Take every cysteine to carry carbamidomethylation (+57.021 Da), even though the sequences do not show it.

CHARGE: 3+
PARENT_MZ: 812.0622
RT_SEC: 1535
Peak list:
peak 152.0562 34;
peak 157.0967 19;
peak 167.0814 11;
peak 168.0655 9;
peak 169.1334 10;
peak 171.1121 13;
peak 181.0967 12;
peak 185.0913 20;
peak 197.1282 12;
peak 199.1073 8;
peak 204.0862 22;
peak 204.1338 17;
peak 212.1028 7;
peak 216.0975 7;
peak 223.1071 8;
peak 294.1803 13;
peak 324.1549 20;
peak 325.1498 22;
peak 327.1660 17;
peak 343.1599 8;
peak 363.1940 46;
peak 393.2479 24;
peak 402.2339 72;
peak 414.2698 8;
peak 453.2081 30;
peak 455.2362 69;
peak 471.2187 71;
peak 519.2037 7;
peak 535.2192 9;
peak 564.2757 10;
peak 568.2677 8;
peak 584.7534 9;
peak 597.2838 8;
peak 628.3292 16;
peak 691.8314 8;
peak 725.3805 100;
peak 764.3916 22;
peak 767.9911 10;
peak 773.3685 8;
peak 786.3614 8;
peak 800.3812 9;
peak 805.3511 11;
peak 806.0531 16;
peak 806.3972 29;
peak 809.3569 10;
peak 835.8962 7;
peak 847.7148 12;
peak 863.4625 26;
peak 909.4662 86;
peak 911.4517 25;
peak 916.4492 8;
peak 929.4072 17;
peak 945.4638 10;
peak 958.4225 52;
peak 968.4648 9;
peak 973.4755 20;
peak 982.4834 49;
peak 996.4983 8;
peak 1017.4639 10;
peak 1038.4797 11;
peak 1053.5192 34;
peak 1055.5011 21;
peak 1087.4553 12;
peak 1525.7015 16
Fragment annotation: internal SP-CO (157.0967), internal SP-H2O (167.0814), internal PV-CO (169.1334), internal PT-CO (171.1121), internal PT-H2O (181.0967), internal SP (185.0913), internal PV (197.1282), internal PT (199.1073), y2 (204.1338), internal TN (216.0975), internal PPV (294.1803), internal PPE (324.1549), b4-H2O (325.1498), internal PTQ (327.1660), b4 (343.1599), y7++ (363.1940), internal PPVV (393.2479), y4 (402.2339), b5-H2O (453.2081), y9++ (455.2362), b5 (471.2187), b6 (568.2677), y6 (628.3292), y7 (725.3805), b8 (764.3916), y16++ (786.3614), prec-H2O+++ (806.0531), y17++ (835.8962), b9 (863.4625), y9 (909.4662), y20-H2O++ (973.4755), y20++ (982.4834), y10 (996.4983), y11 (1053.5192), b16 (1525.7015)
Best hit: SGPTQPPVVSSTNEGSPSPPEPTGK, probability 0.99
PTMs: none | Error: -0.5 ppm | Bond coverage: 12 of 24 | Neutral mass: 2433.165 Da | Residues the ladder does not order: S1-T4, P7-V8, S10-E14, P17-S18, P20-E21, P22-T23, G24-K25

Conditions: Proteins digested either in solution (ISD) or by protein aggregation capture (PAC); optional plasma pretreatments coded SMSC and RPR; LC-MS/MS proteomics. Digest: trypsin. Acquired with HCD fragmentation.